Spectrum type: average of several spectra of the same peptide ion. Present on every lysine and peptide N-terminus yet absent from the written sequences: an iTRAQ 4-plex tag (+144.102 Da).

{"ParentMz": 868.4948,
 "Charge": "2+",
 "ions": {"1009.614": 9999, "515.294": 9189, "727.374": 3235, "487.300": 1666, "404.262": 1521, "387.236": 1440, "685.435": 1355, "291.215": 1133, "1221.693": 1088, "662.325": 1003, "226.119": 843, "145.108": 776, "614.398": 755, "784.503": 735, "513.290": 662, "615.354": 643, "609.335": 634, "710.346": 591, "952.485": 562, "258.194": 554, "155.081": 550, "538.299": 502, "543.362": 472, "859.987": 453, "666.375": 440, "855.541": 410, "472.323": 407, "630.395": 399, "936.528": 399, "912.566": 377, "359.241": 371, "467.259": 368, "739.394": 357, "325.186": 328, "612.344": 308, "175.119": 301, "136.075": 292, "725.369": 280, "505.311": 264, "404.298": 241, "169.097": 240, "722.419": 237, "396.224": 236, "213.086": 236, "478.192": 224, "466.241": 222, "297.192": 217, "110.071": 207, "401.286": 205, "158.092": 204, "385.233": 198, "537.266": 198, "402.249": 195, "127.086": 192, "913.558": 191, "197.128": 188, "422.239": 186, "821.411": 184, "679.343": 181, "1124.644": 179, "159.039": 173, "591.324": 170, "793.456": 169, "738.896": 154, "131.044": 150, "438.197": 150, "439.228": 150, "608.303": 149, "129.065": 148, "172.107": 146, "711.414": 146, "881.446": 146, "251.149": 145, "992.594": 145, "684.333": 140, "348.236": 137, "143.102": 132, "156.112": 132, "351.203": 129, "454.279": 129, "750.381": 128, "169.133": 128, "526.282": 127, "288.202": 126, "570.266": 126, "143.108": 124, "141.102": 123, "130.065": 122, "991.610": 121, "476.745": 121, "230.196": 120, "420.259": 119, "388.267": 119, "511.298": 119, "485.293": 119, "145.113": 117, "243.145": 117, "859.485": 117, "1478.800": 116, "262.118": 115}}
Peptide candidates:
1) LEQPDPGAVAAAAILR (0.99)
Mods: only the fixed ones; Elemental formula: C74[13C]3H130N21[15N]O23; Monoisotopic mass: 1734.9750 Da; Order not fixed by the main ion series: none
Fragment assignments:
y_1	175.119
y_2	288.202
y_3	401.286
y_4	472.323
y_5	543.362
y_6	614.398
y_7	685.435
y_8	784.503
y_9	855.541
y_10	912.566
y_11	1009.614
y_11++	505.311
y_12	1124.644
y_13	1221.693
y_15	1478.800
b_1	258.194
b_2	387.236
b_3	515.294
b_4	612.344
b_5	727.374
b_7	881.446
b_8	952.485
y_1-NH3	158.092
y_11-NH3	992.594
y_14-H2O++	666.375
b_5-NH3	710.346
a_1	230.196
a_2	359.241
a_3	487.300
p-H2O++	859.485
p-NH3++	859.987
int PG-CO	127.086
int GA	129.065
int PG	155.081
int PD	213.086
int QP	226.119
int PGAV	325.186
int PGAVA	396.224
int QPDP	438.197
int PGAVAA	467.259
int PDPGAV	537.266
whole tag	145.108
y_10 iso1	913.558

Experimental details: Source species: Plasmodium falciparum. Fragmentation was carried out by HCD.